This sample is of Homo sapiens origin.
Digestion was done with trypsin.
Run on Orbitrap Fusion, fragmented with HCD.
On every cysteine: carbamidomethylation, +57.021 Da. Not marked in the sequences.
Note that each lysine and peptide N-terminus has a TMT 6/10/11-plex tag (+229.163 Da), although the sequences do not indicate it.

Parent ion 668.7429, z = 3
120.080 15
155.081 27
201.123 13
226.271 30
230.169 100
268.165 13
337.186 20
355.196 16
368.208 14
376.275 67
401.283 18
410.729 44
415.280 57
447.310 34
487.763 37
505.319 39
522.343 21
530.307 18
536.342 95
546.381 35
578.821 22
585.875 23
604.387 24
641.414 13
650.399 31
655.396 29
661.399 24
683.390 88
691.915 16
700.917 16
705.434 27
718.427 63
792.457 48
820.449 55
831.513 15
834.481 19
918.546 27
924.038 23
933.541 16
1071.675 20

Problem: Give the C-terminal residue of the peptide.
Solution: Lysine (K).

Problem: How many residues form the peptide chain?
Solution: A total of 11 residues.

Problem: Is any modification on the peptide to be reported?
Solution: No modifications to list.

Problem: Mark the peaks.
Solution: 376.28 y1+ +K; 505.32 y2+ +E; 604.39 y3+ +V; 705.43 y4+ +T; 834.48 y5+ +E; 933.54 y6+ +V; 415.28 b3++ +KLE; 1071.68 b5+ +LE; 536.34 b5++; 585.88 b6++ +V; 650.40 b7++ +E; 700.92 b8++ +T; 691.92 b8-H2O++; 230.17 whole tag

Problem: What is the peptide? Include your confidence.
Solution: KLELEVETVEK 99%